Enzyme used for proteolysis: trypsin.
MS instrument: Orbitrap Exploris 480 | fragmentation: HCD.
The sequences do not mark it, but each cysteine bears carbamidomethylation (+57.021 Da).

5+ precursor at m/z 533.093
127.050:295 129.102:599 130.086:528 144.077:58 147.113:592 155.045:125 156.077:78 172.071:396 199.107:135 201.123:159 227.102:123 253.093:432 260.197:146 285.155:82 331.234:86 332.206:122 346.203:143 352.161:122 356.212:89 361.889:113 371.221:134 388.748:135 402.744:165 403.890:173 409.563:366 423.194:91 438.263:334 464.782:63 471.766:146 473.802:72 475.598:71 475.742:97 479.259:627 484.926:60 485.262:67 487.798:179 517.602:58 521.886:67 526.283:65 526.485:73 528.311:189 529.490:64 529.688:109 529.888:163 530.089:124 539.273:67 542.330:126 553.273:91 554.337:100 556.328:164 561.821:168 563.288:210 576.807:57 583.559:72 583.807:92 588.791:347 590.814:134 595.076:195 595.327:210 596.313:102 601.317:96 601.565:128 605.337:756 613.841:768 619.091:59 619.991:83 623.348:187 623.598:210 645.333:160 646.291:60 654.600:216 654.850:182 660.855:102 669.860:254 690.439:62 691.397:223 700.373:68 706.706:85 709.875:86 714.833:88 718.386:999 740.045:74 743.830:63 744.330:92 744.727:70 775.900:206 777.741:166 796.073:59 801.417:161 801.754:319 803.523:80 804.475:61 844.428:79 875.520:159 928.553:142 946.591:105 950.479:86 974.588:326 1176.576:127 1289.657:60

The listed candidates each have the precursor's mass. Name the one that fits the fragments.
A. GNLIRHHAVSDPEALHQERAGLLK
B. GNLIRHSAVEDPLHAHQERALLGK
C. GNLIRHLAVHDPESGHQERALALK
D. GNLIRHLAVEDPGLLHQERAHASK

(C)
b and y ions matched to peaks: 10 for A, 10 for B, 35 for C and 16 for D.

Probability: 0.99
Ion assignments:
mz,ion
147.113,y1 +K
260.197,y2 +L
331.234,y3 +A
928.553,y8
464.782,y8(2+)
561.821,y10(2+) +GH
605.337,y11(2+) +S
403.890,y11(3+)
669.860,y12(2+) +E
718.386,y13(2+) +P
479.259,y13(3+)
775.900,y14(2+) +D
517.602,y14(3+)
844.428,y15(2+) +H
563.288,y15(3+)
596.313,y16(3+) +V
619.991,y17(3+) +A
172.071,b2 +GN
285.155,b3 +L
554.337,b5 +IR
691.397,b6 +H
346.203,b6(2+)
402.744,b7(2+) +L
875.520,b8 +A
438.263,b8(2+)
974.588,b9 +V
487.798,b9(2+)
556.328,b10(2+) +H
371.221,b10(3+)
613.841,b11(2+) +D
409.563,b11(3+)
484.926,b13(3+) +PE
740.045,b20(3+)
777.741,b21(3+) +L
801.417,b22(3+) +A
129.102,y1-H2O
130.086,y1-NH3
660.855,y12-H2O(2+)
709.875,y13-NH3(2+)
155.045,b2-NH3
144.077,a2
946.591,a9
529.490,parent-H2O(5+)
529.688,parent-NH3(5+)
199.107,internal-PE-CO
227.102,internal-PE
253.093,internal-HD
352.161,internal-VHD
485.262,b13(3+) 13C
529.888,parent-NH3(5+) 13C
530.089,parent-NH3(5+) 13C2
801.754,b22(3+) 13C